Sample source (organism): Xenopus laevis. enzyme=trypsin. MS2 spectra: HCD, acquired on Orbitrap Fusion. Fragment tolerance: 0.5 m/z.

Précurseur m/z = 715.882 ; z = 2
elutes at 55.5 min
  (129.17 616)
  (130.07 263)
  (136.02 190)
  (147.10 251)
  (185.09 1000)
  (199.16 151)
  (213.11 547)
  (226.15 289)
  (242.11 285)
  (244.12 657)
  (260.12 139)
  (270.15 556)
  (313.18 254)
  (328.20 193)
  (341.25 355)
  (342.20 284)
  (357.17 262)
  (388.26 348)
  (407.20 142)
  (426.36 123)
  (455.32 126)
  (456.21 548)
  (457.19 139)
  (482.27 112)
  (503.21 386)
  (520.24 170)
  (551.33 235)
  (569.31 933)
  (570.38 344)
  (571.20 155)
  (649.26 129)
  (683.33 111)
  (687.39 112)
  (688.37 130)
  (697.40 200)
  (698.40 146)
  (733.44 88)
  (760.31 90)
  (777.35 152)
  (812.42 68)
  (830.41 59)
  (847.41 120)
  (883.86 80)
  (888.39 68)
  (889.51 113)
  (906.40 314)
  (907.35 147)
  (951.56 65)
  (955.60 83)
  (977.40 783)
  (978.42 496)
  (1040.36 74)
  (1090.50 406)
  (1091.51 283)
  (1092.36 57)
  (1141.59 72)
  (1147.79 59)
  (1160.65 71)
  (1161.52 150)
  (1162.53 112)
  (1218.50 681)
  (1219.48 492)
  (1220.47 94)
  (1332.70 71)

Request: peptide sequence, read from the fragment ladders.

Neutral precursor mass: 1429.749 Da, from m/z 715.882 at charge 2+.

The y series is read from the C-terminus and starts from water plus a proton (19.018):
y1 147.10: +128.08 = K/Q
y3 407.20: +260.10 = a gap that could be E + M, or F + L/I, or L/I + M(+15.99), or P + Y
y4 520.24: +113.04 = L/I
y5 649.26: +129.02 = E
y6 777.35: +128.09 = K/Q
y7 906.40: +129.05 = E
y8 977.40: +71.00 = A
y9 1090.50: +113.10 = L/I
y10 1161.52: +71.02 = A
y11 1218.50: +56.98 = G
From the last y ion up to MH+: 212.26 = a gap that could be D + P, or L/I + V

b series | from N-terminus | start H+ (1.007):
b2 213.11: +212.10 = a gap that could be D + P, or L/I + V
b3 270.15: +57.04 = G
b4 341.25: +71.10 = A

The steps fix {212.10}GALAE(K/Q)EL{260.10}(K/Q), where a mass stands for residues that they leave open. L = Leu or Ile.

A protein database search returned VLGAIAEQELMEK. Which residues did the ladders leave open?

The gap of 212.10 is VL, calculated 212.152.
The gap of 260.10 is ME, calculated 260.083.
Peptide mass: 1429.749 Da (calculated).

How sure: confident, 99%
Marked peaks:
129.17  y1-H2O
147.10  y1
185.09  a2
213.11  b2
242.11  a3
270.15  b3
313.18  a4
341.25  b4
407.20  y3
426.36  a5
503.21  y4-NH3
520.24  y4
649.26  y5
760.31  y6-NH3
777.35  y6
888.39  y7-H2O
906.40  y7
907.35  y7 M+1
977.40  y8
978.42  y8 M+1
1090.50  y9
1091.51  y9 M+1
1161.52  y10
1162.53  y10 M+1
1218.50  y11
1219.48  y11 M+1